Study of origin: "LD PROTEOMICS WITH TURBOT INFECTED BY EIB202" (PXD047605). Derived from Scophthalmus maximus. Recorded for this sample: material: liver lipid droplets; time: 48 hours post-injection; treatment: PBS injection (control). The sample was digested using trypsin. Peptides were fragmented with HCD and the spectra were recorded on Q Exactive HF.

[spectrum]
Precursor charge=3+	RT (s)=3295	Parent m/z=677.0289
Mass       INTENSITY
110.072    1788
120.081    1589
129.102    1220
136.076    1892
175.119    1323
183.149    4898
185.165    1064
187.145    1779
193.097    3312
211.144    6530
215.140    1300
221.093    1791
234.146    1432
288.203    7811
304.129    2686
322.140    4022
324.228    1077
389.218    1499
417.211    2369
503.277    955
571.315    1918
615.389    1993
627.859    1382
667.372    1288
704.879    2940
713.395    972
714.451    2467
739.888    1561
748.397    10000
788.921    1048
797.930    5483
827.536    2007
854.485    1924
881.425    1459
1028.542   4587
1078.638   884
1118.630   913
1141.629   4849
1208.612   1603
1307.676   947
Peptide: GYTLVSGGTDNHLVLVDLR, probability 0.99
Chemical formula: C89H145N25O29 | Error: +0.4 ppm | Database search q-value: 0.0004 | Residues whose order the peaks leave open: G1-Y2, G7-D10, N11-H12, L15-D17
Annotation: 110.072 imm. H, 136.076 imm. Y, 175.119 y1, 187.145 internal TL-CO, 193.097 a2, 215.140 internal TL, 221.093 b2, 288.203 y2, 304.129 b3-H2O, 322.140 b3, 417.211 b4-H2O, 615.389 y5, 667.372 y12-H2O^2+, 704.879 y13^2+, 714.451 y6, 739.888 y14-NH3^2+, 748.397 y14^2+, 788.921 y15-H2O^2+, 797.930 y15^2+, 827.536 y7, 1078.638 y9